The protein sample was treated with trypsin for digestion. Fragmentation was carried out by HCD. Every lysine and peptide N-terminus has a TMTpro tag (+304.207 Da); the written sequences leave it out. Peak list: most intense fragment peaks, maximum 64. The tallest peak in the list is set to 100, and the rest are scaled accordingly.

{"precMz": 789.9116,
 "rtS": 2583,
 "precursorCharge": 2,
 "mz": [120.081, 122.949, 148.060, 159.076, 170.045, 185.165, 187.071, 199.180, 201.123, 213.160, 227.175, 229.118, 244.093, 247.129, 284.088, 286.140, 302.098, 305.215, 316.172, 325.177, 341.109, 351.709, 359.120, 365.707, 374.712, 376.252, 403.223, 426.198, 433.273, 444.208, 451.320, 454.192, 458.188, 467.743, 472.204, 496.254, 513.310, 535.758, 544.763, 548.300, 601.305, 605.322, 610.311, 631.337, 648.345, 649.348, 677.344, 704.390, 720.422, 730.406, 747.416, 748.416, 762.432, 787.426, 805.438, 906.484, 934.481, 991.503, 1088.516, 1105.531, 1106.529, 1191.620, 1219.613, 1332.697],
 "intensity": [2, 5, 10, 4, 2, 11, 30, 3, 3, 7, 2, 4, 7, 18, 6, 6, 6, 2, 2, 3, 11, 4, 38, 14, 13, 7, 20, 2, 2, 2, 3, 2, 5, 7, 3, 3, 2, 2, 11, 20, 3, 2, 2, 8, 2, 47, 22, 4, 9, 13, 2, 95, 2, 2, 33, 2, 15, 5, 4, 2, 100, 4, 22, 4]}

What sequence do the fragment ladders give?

For precursor m/z 789.9116 and charge 2+: neutral mass 1577.809 Da.

Reading from the N-terminal end, the b series starts at a proton (1.007):
b1 376.252: +375.245 = A with the terminal +304.21
b2 433.273: +57.021 = G
b3 548.300: +115.027 = D
b4 649.348: +101.048 = T
b5 748.416: +99.068 = V
b6 805.438: +57.022 = G
b7 934.481: +129.043 = E
b8 991.503: +57.022 = G
b9 1106.529: +115.026 = D
b10 1219.613: +113.084 = L/I
b11 1332.697: +113.084 = L/I
Remainder from the last b ion to MH+ minus water: 228.11 = a gap (could be D + L/I, or E + V, or M + P, in either order)

Together the steps give AGDTVGEGDLL{228.11}, with each open stretch written as its mass. Each L may be isoleucine.

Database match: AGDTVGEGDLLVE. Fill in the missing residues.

228.11 = VE (calculated 228.111)
Total: 1577.811 Da calculated, 1577.809 Da from the precursor.

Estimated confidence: 0.99
Marked peaks:
148.060	y1
159.076	GE-CO internal
185.165	LV-CO internal
187.071	GE internal
199.180	LL-CO internal
201.123	TV internal
213.160	LV internal
227.175	LL internal
229.118	y2-H2O
244.093	GEG internal
247.129	y2
284.088	EGD-H2O internal
286.140	VGE internal
302.098	EGD internal
305.215	whole tag
359.120	GEGD internal
376.252	b1
433.273	b2
548.300	b3
631.337	b4-H2O
649.348	b4
720.422	a5
730.406	b5-H2O
748.416	b5
787.426	b6-H2O
805.438	b6
906.484	a7
934.481	b7
991.503	b8
1088.516	b9-H2O
1106.529	b9
1191.620	a10
1219.613	b10
1332.697	b11